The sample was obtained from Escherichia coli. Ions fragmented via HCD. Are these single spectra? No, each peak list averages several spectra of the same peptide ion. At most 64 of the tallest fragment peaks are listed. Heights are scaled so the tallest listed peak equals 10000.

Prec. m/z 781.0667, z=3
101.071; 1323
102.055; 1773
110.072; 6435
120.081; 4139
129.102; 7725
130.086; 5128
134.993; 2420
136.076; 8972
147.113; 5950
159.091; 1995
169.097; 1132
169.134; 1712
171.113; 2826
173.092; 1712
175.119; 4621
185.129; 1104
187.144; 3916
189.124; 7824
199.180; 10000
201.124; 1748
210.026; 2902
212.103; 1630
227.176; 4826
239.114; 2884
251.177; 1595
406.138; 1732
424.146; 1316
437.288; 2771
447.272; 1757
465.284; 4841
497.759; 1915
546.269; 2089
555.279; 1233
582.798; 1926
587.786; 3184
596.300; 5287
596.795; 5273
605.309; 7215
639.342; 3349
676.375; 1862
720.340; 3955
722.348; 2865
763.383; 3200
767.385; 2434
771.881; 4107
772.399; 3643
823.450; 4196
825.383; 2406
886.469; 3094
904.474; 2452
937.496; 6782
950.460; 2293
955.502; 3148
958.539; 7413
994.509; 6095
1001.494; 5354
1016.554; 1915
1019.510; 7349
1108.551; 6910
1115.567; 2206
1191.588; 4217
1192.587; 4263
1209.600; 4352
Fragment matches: y1 +K(+42.01) = 189.124, y7 = 904.474, y8 +D = 1019.510, b2 +II = 227.176, b4 +TH = 465.284, b6 +PN = 676.375, b7 +F = 823.450, b8 +N = 937.496, b9 +G = 994.509, b9++ = 497.759, b10 +N = 1108.551, b11 +T = 1209.600, b11++ = 605.309, y1-H2O = 171.113, y7-H2O = 886.469, y8-CH4SO = 955.502, y8-H2O = 1001.494, y9-NH3 = 1115.567, b4-H2O = 447.272, b10-NH3++ = 546.269, b11-H2O = 1191.588, b11-NH3 = 1192.587, b11-H2O++ = 596.300, b11-NH3++ = 596.795, b14-H2O++ = 767.385, b15-NH3++ = 825.383, a2 = 199.180, a4 = 437.288, internal PN = 212.103, internal TH = 239.114, imm(H) = 110.072, imm(F) = 120.081
Interpretation: IITHPNFNGNTLDNDIM(+15.99)LIK(+42.01)
Conf.: 99%
Modifications: oxidation on M17 and acetylation on K20
Theoretical neutral mass: 2340.1784 Da
Bonds covered: 11 of 19
Order not fixed by the main ion series: T3-H4, P5-N6, N14-I19